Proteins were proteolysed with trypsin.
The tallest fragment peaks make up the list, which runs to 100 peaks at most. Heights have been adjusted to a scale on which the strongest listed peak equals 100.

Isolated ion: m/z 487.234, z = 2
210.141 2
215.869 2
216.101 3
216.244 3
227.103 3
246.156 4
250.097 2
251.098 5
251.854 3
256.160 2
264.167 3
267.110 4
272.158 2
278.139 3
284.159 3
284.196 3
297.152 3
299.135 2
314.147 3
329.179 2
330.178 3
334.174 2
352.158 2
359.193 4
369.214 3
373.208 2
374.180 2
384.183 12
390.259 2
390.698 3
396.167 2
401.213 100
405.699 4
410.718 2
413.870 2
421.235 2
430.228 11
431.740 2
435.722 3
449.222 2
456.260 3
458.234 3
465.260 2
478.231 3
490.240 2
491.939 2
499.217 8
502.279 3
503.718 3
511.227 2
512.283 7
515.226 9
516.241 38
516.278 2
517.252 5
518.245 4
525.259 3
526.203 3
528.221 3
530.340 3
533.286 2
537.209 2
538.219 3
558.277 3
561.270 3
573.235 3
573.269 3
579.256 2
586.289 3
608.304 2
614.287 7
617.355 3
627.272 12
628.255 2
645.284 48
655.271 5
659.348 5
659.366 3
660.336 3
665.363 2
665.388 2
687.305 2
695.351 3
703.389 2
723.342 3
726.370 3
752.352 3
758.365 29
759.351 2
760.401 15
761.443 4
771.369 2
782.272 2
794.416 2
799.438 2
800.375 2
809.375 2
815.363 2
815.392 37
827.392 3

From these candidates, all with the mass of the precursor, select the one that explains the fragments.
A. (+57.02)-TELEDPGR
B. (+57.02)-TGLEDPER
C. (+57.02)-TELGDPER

B

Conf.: 85%
Fragment annotation:
401.213,y_3+
645.284,y_5+
516.241,y_4+
815.392,y_7+
758.365,y_6+
384.183,y_3-NH3+
627.272,y_5-H2O+
430.228,a_4+
499.217,y_4-NH3+
227.103,int PE
478.231,precursor-H2O++
458.234,b_4+
216.101,b_2+
329.179,b_3+
628.255,y_5-NH3+